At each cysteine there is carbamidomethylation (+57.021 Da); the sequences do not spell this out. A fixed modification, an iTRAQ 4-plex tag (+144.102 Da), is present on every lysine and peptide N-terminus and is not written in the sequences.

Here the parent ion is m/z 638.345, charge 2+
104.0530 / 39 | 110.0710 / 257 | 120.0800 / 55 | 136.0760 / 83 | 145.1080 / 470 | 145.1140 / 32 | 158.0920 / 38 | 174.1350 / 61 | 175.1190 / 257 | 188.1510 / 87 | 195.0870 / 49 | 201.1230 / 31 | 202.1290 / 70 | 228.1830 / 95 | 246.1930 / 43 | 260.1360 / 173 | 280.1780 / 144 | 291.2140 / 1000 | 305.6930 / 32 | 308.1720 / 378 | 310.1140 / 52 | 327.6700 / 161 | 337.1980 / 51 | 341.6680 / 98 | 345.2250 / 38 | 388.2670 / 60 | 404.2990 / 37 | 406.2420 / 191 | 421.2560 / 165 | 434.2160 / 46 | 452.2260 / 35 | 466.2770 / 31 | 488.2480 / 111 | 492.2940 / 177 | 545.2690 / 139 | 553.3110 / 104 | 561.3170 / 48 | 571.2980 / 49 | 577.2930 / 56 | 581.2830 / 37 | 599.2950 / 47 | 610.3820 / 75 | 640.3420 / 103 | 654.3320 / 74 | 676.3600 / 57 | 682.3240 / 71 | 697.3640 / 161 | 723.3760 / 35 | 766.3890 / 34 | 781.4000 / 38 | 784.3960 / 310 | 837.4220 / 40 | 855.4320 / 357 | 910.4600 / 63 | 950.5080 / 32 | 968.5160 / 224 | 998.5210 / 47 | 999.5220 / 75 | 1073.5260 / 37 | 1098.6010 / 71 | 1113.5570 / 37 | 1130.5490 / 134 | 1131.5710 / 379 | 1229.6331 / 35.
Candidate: YLASGSFDK (confidence 99%)
Modifications: only the fixed ones
Chemical formula: C53[13C]6H90N12[15N]2O17
Backbone bonds with an ion: 8 of 8
Stretches of unproven order: none
Fragment matches:
104.0530 / 39 unassigned | 110.0710 / 257 unassigned | 120.0800 / 55 imm. F | 136.0760 / 83 imm. Y | 145.1080 / 470 tag ion | 145.1140 / 32 unassigned | 158.0920 / 38 unassigned | 174.1350 / 61 unassigned | 175.1190 / 257 unassigned | 188.1510 / 87 unassigned | 195.0870 / 49 unassigned | 201.1230 / 31 unassigned | 202.1290 / 70 unassigned | 228.1830 / 95 unassigned | 246.1930 / 43 unassigned | 260.1360 / 173 unassigned | 280.1780 / 144 a(1) | 291.2140 / 1000 y(1) | 305.6930 / 32 unassigned | 308.1720 / 378 b(1) | 310.1140 / 52 unassigned | 327.6700 / 161 unassigned | 337.1980 / 51 unassigned | 341.6680 / 98 unassigned | 345.2250 / 38 unassigned | 388.2670 / 60 unassigned | 404.2990 / 37 unassigned | 406.2420 / 191 y(2) | 421.2560 / 165 b(2) | 434.2160 / 46 unassigned | 452.2260 / 35 unassigned | 466.2770 / 31 unassigned | 488.2480 / 111 unassigned | 492.2940 / 177 b(3) | 545.2690 / 139 unassigned | 553.3110 / 104 y(3) | 561.3170 / 48 b(4)-H2O | 571.2980 / 49 unassigned | 577.2930 / 56 unassigned | 581.2830 / 37 unassigned | 599.2950 / 47 unassigned | 610.3820 / 75 unassigned | 640.3420 / 103 y(4) | 654.3320 / 74 unassigned | 676.3600 / 57 unassigned | 682.3240 / 71 unassigned | 697.3640 / 161 y(5) | 723.3760 / 35 b(6) | 766.3890 / 34 y(6)-H2O | 781.4000 / 38 unassigned | 784.3960 / 310 y(6) | 837.4220 / 40 y(7)-H2O | 855.4320 / 357 y(7) | 910.4600 / 63 unassigned | 950.5080 / 32 y(8)-H2O | 968.5160 / 224 y(8) | 998.5210 / 47 unassigned | 999.5220 / 75 unassigned | 1073.5260 / 37 unassigned | 1098.6010 / 71 unassigned | 1113.5570 / 37 unassigned | 1130.5490 / 134 unassigned | 1131.5710 / 379 unassigned | 1229.6331 / 35 unassigned.

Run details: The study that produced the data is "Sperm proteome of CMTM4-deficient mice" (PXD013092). Organism(s): Mus musculus. Sample conditions: material: sperm; itraq mix: Cmtm4 knockout and wild type. Peptides were produced with trypsin as the protease. Instrument = Q Exactive.